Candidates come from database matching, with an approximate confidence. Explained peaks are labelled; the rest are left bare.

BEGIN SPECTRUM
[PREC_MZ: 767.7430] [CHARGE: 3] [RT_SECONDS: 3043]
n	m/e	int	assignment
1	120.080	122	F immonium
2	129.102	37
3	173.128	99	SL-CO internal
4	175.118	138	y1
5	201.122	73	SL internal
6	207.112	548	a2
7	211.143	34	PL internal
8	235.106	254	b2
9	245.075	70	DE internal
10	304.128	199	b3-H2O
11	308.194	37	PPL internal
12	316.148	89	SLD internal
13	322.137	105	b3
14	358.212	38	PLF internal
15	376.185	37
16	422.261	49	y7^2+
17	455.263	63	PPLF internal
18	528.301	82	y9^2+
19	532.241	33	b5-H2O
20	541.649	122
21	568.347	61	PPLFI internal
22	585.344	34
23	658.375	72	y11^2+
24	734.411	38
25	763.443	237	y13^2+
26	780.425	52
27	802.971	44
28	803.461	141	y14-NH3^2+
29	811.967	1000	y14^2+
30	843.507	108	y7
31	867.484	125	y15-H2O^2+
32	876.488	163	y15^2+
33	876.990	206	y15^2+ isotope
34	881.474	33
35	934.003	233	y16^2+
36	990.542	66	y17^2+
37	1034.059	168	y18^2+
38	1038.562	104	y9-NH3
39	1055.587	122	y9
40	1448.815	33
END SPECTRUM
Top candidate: SFSLDEPPLFIPDNIATIRR
How sure: 99%
Calculated monoisotopic mass: 2300.2165 Da
Error: -4.0 ppm
Precursor neutral mass: 2300.207 Da

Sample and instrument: organism=Homo sapiens. The sample: strain: A549; material: cell lysate immunoprecipitate; extract: anti-FLAG immunoprecipitation. Enzymatic digestion was performed using trypsin. Precursors were fragmented using HCD; instrument: Orbitrap Exploris 480.